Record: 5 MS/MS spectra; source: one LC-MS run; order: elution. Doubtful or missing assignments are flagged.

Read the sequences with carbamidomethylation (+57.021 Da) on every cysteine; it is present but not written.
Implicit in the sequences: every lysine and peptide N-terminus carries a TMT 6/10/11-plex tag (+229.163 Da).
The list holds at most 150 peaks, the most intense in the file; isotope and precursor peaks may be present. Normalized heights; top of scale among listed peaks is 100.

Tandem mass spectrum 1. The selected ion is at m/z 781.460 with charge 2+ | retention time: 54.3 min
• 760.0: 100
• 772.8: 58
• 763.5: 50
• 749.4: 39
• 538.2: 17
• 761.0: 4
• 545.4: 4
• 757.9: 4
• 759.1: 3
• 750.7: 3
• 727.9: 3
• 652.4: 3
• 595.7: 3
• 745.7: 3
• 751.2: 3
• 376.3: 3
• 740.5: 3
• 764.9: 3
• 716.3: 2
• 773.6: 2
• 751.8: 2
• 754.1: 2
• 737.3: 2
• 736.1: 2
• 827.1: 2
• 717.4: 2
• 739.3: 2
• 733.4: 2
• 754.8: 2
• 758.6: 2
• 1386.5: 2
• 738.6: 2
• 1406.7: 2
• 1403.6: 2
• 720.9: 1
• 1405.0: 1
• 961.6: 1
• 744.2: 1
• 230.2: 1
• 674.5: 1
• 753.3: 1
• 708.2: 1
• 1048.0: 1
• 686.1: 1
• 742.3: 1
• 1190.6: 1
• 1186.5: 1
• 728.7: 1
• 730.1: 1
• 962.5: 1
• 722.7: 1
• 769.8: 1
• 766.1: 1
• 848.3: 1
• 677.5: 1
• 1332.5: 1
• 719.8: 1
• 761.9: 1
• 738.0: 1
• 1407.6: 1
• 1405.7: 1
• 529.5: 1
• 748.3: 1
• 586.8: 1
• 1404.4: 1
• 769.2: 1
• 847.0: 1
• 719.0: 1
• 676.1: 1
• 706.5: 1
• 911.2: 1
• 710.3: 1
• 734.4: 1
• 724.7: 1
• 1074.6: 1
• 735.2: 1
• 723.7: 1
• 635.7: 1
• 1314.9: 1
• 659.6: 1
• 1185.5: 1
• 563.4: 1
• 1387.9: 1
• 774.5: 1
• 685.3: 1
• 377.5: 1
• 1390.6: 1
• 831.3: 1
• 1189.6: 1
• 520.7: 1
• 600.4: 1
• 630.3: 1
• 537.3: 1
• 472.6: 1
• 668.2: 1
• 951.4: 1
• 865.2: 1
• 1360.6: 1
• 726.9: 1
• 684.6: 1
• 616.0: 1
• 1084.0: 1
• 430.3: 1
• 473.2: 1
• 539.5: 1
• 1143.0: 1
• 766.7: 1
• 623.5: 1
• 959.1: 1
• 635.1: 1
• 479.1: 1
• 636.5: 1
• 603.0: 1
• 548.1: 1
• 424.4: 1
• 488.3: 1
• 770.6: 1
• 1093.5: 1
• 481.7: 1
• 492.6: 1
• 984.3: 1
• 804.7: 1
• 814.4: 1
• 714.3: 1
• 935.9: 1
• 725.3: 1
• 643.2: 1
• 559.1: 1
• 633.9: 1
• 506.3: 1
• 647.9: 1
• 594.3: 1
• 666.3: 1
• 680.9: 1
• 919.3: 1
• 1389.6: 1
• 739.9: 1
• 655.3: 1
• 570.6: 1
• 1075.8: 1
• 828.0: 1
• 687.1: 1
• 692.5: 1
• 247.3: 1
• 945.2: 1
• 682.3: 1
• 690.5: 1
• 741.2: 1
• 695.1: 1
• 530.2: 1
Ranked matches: none found

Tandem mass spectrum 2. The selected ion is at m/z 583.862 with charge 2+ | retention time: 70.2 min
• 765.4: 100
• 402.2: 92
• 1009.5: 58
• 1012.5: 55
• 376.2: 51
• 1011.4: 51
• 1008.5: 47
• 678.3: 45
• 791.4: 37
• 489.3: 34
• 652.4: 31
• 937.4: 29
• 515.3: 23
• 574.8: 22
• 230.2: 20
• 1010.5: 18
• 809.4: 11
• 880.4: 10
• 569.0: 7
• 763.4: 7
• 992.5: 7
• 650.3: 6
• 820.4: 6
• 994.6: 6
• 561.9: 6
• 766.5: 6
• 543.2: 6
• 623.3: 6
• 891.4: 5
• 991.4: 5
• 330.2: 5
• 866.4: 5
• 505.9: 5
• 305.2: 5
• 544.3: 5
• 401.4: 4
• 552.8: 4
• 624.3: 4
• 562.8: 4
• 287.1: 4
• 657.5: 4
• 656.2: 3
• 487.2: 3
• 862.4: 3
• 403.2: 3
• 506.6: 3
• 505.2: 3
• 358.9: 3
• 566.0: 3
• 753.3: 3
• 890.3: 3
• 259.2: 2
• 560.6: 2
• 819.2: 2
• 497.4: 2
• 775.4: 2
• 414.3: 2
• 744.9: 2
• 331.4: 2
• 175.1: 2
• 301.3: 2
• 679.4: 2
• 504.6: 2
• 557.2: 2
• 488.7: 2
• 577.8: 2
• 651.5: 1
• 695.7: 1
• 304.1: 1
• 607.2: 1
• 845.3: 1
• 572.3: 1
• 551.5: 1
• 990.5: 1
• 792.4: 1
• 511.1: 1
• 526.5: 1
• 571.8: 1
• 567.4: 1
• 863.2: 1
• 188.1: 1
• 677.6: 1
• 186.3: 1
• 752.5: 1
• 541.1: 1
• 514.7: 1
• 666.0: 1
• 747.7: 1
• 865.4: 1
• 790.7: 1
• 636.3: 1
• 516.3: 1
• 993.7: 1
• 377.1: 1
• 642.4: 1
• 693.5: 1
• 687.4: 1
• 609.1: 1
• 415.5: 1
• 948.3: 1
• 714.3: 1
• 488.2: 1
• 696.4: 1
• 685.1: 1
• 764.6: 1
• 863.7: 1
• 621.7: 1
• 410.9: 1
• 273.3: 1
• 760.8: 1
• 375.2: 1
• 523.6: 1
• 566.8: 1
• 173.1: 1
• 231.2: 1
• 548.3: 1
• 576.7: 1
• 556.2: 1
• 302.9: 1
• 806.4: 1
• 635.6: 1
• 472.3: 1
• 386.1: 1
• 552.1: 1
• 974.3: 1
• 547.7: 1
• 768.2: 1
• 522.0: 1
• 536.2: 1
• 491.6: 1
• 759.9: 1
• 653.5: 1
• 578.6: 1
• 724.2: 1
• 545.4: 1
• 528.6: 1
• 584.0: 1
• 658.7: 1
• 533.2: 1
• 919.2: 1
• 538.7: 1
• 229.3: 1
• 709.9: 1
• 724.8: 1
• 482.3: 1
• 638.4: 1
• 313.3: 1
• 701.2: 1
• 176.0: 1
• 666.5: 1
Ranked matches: no confident match

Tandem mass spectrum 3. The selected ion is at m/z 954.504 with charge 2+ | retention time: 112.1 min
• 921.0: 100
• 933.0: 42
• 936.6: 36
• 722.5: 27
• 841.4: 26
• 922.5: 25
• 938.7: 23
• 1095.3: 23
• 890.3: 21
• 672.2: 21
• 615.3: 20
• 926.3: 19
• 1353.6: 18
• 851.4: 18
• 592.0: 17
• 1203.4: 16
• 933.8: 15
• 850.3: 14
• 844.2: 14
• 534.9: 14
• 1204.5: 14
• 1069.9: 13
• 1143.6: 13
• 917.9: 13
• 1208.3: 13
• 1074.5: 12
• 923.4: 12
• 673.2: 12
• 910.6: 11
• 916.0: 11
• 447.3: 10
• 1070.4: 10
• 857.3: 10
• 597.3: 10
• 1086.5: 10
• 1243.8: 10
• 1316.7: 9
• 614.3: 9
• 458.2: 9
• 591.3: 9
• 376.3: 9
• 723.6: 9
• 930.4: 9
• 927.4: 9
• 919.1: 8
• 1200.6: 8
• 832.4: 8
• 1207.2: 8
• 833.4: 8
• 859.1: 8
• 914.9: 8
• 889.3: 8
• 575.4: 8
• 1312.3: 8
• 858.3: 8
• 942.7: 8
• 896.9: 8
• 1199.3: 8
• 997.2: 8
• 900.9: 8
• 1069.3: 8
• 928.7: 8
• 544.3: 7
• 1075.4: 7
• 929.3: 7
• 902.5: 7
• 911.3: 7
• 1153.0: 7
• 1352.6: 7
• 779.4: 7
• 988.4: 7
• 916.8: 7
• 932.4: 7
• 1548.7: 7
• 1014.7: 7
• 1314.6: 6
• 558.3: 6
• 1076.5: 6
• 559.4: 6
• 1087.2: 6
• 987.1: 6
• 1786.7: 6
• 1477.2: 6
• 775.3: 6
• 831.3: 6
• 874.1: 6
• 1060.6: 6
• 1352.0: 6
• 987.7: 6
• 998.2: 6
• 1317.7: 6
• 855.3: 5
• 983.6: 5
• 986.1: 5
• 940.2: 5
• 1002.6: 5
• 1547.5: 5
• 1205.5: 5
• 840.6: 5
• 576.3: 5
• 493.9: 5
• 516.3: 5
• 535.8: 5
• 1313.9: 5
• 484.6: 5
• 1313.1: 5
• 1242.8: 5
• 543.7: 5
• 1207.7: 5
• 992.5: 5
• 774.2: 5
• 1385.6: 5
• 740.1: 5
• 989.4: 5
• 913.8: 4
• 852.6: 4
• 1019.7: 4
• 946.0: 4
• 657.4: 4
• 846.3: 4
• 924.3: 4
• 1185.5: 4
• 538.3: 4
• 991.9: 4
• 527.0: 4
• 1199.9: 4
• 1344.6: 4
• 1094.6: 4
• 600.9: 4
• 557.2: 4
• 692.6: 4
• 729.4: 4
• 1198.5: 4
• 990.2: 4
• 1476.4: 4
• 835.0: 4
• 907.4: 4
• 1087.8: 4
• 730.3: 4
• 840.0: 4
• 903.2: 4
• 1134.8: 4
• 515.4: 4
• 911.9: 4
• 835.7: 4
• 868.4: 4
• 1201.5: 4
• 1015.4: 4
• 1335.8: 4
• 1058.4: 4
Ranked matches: no confident match

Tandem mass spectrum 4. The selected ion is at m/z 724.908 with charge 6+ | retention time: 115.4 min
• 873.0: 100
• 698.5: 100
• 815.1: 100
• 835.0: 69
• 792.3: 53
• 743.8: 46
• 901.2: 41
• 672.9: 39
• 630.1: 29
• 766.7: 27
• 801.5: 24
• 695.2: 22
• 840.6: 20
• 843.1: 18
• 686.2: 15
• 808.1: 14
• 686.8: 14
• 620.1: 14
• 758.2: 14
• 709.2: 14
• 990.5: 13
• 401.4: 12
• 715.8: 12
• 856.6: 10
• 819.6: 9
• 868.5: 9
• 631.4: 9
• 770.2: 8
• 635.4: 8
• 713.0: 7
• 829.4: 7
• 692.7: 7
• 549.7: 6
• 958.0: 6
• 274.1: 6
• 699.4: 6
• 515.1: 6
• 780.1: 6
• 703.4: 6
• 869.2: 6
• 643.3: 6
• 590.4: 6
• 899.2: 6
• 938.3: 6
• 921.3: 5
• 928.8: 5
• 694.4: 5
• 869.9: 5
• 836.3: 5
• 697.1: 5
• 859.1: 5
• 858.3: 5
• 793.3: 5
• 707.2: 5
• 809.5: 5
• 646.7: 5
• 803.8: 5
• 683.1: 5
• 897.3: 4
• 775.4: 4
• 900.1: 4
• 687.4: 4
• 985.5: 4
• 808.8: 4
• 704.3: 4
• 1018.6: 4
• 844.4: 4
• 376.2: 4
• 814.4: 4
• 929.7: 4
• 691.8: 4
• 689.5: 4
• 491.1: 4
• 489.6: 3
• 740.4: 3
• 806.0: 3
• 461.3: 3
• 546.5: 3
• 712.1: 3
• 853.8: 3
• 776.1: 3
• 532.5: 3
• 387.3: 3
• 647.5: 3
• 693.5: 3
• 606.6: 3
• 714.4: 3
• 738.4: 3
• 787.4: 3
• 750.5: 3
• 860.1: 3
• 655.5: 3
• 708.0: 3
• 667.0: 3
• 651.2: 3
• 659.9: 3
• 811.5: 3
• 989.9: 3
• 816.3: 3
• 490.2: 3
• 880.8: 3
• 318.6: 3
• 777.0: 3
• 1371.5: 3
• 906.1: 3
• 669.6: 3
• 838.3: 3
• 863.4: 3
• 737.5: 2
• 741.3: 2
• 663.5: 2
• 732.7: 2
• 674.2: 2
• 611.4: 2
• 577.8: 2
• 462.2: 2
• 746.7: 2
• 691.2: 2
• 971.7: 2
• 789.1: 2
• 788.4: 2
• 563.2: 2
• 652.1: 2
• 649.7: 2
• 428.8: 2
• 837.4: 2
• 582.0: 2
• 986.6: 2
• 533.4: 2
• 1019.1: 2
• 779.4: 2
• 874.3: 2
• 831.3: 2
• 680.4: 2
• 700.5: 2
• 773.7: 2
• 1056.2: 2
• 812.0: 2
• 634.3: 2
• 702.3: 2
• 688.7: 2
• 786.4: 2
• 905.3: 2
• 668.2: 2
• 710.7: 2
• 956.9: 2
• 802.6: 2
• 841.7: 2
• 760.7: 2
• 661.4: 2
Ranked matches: not identified

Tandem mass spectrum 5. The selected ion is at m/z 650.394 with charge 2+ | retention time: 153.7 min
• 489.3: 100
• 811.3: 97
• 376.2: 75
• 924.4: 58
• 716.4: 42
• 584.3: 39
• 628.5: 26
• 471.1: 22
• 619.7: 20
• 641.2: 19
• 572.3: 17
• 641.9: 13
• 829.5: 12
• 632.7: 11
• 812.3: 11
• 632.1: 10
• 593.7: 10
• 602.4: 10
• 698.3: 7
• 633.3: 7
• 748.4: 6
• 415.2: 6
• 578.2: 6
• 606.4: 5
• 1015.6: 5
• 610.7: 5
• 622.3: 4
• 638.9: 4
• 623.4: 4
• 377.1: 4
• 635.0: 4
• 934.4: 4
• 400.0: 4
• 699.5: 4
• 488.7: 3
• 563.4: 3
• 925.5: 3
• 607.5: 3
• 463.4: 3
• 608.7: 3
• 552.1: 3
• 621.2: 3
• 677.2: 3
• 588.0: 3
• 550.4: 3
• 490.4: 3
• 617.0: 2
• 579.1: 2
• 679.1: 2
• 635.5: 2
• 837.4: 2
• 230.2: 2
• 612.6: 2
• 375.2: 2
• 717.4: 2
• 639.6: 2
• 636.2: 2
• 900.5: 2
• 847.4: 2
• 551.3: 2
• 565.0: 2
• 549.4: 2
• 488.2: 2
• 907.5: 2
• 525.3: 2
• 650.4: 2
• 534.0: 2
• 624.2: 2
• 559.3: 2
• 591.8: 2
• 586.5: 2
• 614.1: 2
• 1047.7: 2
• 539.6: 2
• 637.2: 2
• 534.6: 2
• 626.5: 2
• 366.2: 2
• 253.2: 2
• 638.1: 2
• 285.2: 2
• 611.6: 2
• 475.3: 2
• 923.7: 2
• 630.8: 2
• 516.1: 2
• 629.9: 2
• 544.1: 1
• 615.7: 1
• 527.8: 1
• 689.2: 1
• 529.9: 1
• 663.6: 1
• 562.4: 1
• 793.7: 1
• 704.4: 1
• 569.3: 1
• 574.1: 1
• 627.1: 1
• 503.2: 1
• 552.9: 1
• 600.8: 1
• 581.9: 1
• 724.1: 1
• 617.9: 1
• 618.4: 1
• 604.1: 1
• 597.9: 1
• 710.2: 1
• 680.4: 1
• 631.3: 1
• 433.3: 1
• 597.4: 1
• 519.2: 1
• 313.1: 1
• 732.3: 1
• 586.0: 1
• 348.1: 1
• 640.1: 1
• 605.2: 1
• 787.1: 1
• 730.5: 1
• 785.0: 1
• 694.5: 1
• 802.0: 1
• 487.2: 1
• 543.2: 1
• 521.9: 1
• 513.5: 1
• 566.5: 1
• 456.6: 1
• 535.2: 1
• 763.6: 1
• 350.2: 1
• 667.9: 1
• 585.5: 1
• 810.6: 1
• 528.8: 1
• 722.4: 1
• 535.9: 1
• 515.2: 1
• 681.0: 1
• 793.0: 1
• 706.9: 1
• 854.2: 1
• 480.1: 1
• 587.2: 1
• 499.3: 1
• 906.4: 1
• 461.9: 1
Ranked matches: no peptide assigned

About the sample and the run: This one is from Mus musculus. The study asks how loss of the kinases NDR1 and NDR2 in neurons affects brain proteostasis, endocytosis and autophagy. Hippocampi from five neuron-specific Ndr1/2 double knockout mice and five control littermates at postnatal day 20 were TMT 10-plex labelled and analysed for total proteome and phosphoproteome. Only two runs are deposited: one high-pH fraction of the total proteome acquired with two fragmentation methods. Recorded for this sample: strain: C57BL/6J background; material: hippocampus; time: postnatal day 20; extract: total proteome (phospho-enrichment flow-through), high-pH reversed-phase fraction; tmt mix: 5 control and 5 Ndr1/2 double knockout hippocampi; fraction: high-pH fraction 4. Protease: trypsin. Acquisition details: instrument Orbitrap Eclipse, fragmentation CID. The fragment scans are low resolution (about ±0.5 m/z).